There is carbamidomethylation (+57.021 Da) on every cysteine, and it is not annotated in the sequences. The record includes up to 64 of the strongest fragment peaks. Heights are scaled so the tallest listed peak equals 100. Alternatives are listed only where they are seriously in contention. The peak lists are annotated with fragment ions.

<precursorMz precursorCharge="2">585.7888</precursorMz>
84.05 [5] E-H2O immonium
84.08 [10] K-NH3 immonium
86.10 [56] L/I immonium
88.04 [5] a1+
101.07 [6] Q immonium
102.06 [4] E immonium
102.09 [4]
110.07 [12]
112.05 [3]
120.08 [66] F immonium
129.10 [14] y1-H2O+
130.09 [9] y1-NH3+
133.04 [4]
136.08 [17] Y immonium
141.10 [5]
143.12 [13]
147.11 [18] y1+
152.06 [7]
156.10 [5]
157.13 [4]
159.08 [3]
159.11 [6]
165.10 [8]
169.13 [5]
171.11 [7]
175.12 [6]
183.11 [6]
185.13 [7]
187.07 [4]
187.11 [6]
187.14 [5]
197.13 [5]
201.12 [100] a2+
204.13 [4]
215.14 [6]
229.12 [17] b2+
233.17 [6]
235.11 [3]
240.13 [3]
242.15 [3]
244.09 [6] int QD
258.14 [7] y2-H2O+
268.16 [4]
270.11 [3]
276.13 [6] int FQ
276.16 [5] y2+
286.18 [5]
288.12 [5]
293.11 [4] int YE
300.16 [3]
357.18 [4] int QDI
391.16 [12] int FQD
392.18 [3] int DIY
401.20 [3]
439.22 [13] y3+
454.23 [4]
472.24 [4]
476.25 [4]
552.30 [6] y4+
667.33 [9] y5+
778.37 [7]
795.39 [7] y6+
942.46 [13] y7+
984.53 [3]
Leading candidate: DIFQDIYEK - confident
Mods: none
Calculated monoisotopic mass: 1169.5605 Da
Precursor mass error: +2.2 ppm
Share of listed intensity explained: 68%
Backbone bonds with an ion: 7 of 8
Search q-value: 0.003
Protein: Isocitrate dehydrogenase [NADP] (idh-2, O17643)
Position in protein: 247-255
Organism: Caenorhabditis elegans
Measured neutral mass: 1169.563 Da

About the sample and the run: The study covers Caenorhabditis elegans and Homo sapiens. Proteolysis was carried out with trypsin. Run on Q Exactive HF, fragmented with HCD.